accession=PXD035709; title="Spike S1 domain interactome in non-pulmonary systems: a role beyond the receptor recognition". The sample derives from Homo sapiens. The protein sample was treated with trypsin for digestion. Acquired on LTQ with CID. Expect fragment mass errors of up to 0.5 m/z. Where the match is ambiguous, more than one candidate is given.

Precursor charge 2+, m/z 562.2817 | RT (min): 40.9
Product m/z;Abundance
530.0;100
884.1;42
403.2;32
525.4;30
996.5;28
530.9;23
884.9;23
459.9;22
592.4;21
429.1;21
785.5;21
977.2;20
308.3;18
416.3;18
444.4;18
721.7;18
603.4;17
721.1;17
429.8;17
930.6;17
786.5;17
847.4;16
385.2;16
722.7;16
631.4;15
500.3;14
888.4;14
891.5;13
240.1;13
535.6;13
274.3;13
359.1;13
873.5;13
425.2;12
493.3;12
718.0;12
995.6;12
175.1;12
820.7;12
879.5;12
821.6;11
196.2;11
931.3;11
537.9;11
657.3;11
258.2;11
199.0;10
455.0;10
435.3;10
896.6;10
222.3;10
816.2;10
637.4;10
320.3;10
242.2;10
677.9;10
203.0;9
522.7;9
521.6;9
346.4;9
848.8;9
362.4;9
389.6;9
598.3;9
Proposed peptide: (pyro)-QKYEVM(ox)AQK - 0.99
Modifications: cyclisation to pyroglutamate on the N-terminus and oxidation on M6
Molecular formula: C49H78N12O16S
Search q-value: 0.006
Measured neutral mass: 1122.549 Da
Order not fixed by the main ion series: Q1-K2, A7-K9
Interpreted peaks:
b2-H2O	222.3
b2	240.1
y3	346.4
b3-H2O	385.2
b3	403.2
y4	493.3
y5	592.4
b5	631.4
y7	884.1
y7 13C	884.9